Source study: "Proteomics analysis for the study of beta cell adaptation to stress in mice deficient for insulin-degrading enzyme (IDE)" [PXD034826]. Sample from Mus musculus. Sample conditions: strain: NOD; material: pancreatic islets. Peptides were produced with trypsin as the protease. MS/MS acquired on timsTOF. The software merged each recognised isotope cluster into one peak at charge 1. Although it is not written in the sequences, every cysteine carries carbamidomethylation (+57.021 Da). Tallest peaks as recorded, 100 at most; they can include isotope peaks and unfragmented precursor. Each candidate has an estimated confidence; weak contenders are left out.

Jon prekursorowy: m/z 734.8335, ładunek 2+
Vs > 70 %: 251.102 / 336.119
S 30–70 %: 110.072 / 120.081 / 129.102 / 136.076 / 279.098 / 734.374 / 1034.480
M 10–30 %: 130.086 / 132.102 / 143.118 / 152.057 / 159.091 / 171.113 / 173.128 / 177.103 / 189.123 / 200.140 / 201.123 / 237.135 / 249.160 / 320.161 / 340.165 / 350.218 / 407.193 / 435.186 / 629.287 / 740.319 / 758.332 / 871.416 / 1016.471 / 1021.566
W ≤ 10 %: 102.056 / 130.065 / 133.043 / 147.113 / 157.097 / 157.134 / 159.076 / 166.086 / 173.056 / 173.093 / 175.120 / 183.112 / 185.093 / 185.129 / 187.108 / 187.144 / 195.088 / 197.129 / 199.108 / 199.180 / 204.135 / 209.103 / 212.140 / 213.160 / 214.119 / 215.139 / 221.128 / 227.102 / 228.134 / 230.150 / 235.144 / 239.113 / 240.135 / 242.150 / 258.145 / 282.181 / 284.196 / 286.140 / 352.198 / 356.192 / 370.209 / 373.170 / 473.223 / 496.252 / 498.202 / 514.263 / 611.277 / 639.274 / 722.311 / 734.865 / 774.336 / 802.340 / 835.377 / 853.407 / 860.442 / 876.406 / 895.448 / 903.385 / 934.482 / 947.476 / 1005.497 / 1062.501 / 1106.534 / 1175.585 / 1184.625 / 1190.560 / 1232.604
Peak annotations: 132.10 -> y1 +L, 370.21 -> y3 +HT, 514.26 -> y5 +SG, 629.29 -> y6 +D, 758.33 -> y7 +E, 871.42 -> y8 +L, 1034.48 -> y9 +Y, 1190.56 -> y11 +GV, 279.10 -> b2 +DY, 336.12 -> b3 +G, 435.19 -> b4 +V, 215.14 -> y2-18, 352.20 -> y3-18, 496.25 -> y5-18, 611.28 -> y6-18, 740.32 -> y7-18, 853.41 -> y8-18, 1016.47 -> y9-18, 251.10 -> a2, 407.19 -> a4, 129.10 -> int(GV-28), 157.10 -> int(GV), 195.09 -> int(GH), 239.11 -> int(HT), 320.16 -> int(YGV), 102.06 -> Imm-E, 110.07 -> Imm-H, 136.08 -> Imm-Y
Rank 1: DYGVYLEDSGHTL
Conf.: 99%
Modified residues: none | Formula: C65H93N15O24 | Calculated mass: 1467.6518 Da | Precursor mass error: +0.4 ppm | Cleavages seen: 9 of 12 | Source protein: Peroxiredoxin-4 (Prdx4, O08807) | Position in protein: 190-202 | Taxon: Mus musculus | Neutral mass: 1467.652 Da | Residues the ladder does not order: D1-Y2, S9-G10, H11-T12